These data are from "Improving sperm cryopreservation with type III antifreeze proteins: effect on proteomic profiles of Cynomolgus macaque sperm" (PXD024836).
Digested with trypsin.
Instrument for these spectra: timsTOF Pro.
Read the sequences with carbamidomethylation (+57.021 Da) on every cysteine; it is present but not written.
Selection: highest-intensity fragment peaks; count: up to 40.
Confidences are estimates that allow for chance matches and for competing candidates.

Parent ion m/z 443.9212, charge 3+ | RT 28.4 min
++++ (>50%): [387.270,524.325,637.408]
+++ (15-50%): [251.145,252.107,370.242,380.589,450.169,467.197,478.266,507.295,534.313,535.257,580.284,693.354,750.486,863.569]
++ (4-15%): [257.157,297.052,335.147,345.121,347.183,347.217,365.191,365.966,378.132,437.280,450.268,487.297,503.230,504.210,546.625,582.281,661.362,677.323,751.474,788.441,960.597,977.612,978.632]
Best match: NTHNLLIHLVR (very likely)
Mods: none
Theoretical neutral mass: 1328.7677 Da
Precursor mass error: -19.5 ppm
Explained intensity: 70%
Residues whose order the peaks leave open: N1-H3, L9-R11
Annotated peaks:
y3 +LVR	387.270
y4 +H	524.325
y5 +I	637.408
y6 +L	750.486
y7 +L	863.569
y8 +N	977.612
b4	467.197
b5 +L	580.284
b6 +L	693.354
b6++	347.183
y2-NH3	257.157
y3-NH3	370.242
y4-NH3	507.295
y8-NH3	960.597
b3-H2O	335.147
b4-NH3	450.169
b7-H2O	788.441
int. IH	251.145
int. HN	252.107
int. HNL	365.191